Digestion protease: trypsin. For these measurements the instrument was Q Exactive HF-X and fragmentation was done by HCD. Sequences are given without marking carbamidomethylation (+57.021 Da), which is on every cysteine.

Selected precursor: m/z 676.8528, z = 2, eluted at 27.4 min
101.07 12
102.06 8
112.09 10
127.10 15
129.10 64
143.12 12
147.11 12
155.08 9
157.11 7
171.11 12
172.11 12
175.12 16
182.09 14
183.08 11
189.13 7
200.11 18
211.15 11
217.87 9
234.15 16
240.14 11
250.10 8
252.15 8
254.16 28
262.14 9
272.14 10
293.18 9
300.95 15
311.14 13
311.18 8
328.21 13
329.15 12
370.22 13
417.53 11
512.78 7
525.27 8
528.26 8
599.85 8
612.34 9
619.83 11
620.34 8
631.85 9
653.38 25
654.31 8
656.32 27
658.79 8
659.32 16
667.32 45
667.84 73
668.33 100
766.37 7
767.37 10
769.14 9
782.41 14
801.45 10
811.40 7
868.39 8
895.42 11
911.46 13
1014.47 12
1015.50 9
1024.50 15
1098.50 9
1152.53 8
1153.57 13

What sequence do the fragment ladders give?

The precursor at m/z 676.8528, charge 2+, has a neutral mass of 1351.691 Da.

Beginning at water plus a proton (19.018), read the y ions from the C-terminus:
y1 147.11: +128.09 = K
y2 234.15: +87.04 = S
y4 525.27: +291.12 = tentatively Q + Y, order unknown
y5 654.31: +129.04 = E
y6 782.41: +128.10 = K
y7 911.46: +129.05 = E
y9 1153.57: +242.11 = tentatively E + L/I, or N + Q, order unknown
Interval from the last y ion to the full peptide (MH+): 199.13 = tentatively A + K, order unknown

b ladder from the N-terminus, baseline proton = 1.007:
b2 200.11: +199.10 = tentatively A + Q, order unknown
b3 329.15: +129.04 = E

Given the precursor mass, the b ion at 329.15 and the y ion at 911.46 break bonds that are 113.10 apart: L/I

Combined: [gap 199.10]ELEKE[gap 291.12]SK. These steps give only the mass of each gap. L is written for L/I.

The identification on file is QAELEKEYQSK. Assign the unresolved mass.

199.10 = QA (calculated 199.096)
291.12 = YQ (calculated 291.122)
Its calculated mass is 1351.662 Da, and the precursor gives 1351.691.

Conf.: 90%
What each peak is: 101.07 a1 | 102.06 immonium E | 129.10 y1-18 | 147.11 y1 | 172.11 a2 | 182.09 b2-18 | 183.08 b2-17 | 200.11 b2 | 234.15 y2 | 311.14 b3-18 | 329.15 b3 | 512.78 y8(2+) | 525.27 y4 | 654.31 y5 | 667.84 p-18(2+) | 668.33 p-17(2+) | 782.41 y6 | 811.40 b7-17 | 911.46 y7 | 1153.57 y9